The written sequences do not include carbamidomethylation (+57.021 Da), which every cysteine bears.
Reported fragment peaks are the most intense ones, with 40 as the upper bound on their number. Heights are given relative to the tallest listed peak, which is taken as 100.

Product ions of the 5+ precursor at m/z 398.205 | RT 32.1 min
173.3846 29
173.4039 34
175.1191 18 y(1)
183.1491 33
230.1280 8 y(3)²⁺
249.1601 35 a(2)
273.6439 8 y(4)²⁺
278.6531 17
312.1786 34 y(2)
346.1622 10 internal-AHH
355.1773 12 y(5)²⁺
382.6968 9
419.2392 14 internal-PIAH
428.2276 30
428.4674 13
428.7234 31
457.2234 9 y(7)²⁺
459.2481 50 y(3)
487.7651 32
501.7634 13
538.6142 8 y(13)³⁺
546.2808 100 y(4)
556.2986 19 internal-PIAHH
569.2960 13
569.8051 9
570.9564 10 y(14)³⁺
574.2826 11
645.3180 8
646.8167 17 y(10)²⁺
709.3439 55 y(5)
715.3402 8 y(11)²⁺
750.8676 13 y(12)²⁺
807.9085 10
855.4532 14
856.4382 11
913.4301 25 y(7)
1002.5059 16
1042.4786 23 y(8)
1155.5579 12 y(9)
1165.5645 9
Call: IYPIAHHLEGFYSFHR
Reliability: 99%
PTMs: none; Calculated mass: 1985.9901 Da; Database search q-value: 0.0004; Source protein: Small ribosomal subunit protein bS6 (rpsF, A0A0D8FV68); Protein positions: 59-74; Organism: Ferrimicrobium acidiphilum; Order not shown by the fragments: I1-Y2, G10-F11

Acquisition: Organism of origin: Ferrimicrobium acidiphilum DSM 19497. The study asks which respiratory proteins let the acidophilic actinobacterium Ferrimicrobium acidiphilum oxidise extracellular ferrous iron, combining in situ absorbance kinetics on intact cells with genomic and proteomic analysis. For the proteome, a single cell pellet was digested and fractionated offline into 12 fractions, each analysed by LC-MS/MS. Sample details: run type: fraction series; strain: DSM 19497; material: cells; fraction: basic reverse phase fraction 05. Proteolysis was carried out with trypsin. Acquisition details: instrument Orbitrap Fusion, fragmentation HCD.